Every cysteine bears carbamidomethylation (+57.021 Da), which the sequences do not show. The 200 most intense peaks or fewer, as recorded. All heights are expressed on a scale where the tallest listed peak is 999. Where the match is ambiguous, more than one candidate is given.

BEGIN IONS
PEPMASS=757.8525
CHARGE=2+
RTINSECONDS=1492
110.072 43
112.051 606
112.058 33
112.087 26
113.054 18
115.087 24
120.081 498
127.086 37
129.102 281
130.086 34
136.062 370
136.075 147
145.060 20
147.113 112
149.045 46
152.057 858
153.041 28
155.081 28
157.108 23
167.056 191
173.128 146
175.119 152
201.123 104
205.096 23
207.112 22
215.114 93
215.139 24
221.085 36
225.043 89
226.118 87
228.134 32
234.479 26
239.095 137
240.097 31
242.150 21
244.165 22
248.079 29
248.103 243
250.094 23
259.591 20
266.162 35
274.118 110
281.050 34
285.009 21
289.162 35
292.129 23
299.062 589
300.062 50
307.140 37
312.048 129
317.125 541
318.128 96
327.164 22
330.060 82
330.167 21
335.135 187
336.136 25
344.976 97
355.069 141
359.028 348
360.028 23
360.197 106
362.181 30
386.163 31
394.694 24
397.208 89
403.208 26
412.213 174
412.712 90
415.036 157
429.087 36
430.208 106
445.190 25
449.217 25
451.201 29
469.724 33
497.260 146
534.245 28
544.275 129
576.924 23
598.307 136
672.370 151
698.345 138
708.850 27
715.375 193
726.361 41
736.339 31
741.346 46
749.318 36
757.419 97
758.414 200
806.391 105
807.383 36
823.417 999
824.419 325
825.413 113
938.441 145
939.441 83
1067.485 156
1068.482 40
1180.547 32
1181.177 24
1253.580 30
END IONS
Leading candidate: [Carbamyl]-GFSLEDPQTHANR
Estimated probability: 0.99
Could also be: none in contention
Molecular formula: C63H95N21O23
Calculated mass: 1513.6910 Da
Cleavages seen: 11 of 12
Protein's organism: Homo sapiens
Neutral mass: 1513.690 Da
Annotation: 175.119 -> y1 +R; 289.162 -> y2 +N; 360.197 -> y3 +A; 497.260 -> y4 +H; 598.307 -> y5 +T; 726.361 -> y6 +Q; 823.417 -> y7 +P; 412.213 -> y7^2; 938.441 -> y8 +D; 469.724 -> y8^2; 1067.485 -> y9 +E; 534.245 -> y9^2; 248.103 -> b2 +[Carbamyl]-GF; 335.135 -> b3 +S; 157.108 -> y1-H2O; 806.391 -> y7-NH3; 403.208 -> y7-H2O^2; 317.125 -> b3-H2O; 430.208 -> b4-H2O; 307.140 -> a3; 327.164 -> internal-PQT; 330.167 -> internal-SLE; 445.190 -> internal-SLED; 110.072 -> Imm-H; 112.087 -> Imm-R-NH3; 120.081 -> Imm-F; 318.128 -> b3-H2O M+1; 336.136 -> b3 M+1; 412.712 -> y7^2 M+1; 824.419 -> y7 M+1; 939.441 -> y8 M+1; 1068.482 -> y9 M+1

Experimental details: Species: Homo sapiens. Sample details: material: lung tissue; clinical group: lung squamous cell carcinoma tumor; method: label-free LC-MS/MS, Q Exactive, basic reversed-phase fractionation; fraction: bRPLC fraction 05. Fragmented using HCD.